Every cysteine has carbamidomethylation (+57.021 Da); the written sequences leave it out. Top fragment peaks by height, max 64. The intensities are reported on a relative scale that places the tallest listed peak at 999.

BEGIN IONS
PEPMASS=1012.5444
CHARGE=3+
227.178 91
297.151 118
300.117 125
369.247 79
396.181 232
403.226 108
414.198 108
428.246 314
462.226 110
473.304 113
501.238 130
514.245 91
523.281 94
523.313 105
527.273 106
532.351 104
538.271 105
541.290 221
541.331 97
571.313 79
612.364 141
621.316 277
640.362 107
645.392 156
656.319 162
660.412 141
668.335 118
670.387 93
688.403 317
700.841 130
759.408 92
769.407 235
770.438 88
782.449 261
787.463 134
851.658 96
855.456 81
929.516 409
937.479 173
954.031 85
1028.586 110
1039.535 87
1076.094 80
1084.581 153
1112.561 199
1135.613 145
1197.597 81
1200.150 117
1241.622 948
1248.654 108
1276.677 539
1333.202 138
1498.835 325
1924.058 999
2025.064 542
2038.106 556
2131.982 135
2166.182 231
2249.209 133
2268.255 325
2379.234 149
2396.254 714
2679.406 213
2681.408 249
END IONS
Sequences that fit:
  LLEQGVETQNPTQVGTALQVFHNLGTLK - highly likely, 90%
Modified residues: none
Elemental formula: C134H219N37O43
Matched intensity: 44%
Backbone bonds with an ion: 13 of 27
Observed mass: 3034.611 Da
Order not fixed by the main ion series: E3-Q4, P11-V14, G15-Q19, N23-K28
Ions assigned: y6+ = 645.392, y7+ = 782.449, y8+ = 929.516, y9+ = 1028.586, y14+ = 1498.835, y18+ = 1924.058, y19+ = 2038.106, y20+ = 2166.182, y22+ = 2396.254, y24++ = 1276.677, b2+ = 227.178, b5+ = 541.290, b6+ = 640.362, b7+ = 769.407, b10+ = 1112.561, y18-NH3++ = 954.031, y21-H2O+ = 2249.209, y22-NH3+ = 2379.234, b5-H2O+ = 523.281, EQGV internal = 414.198

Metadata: The biological material was derived from Mus musculus. Sample conditions: material: sperm from caudal epididymis; time: 8 weeks old; multiplexed genotypes: Tmem232 knockout and wild type. Proteolysis: trypsin. Acquisition instrument: timsTOF Pro. Fragment peaks have been charge-reduced to 1+ wherever their charge could be determined.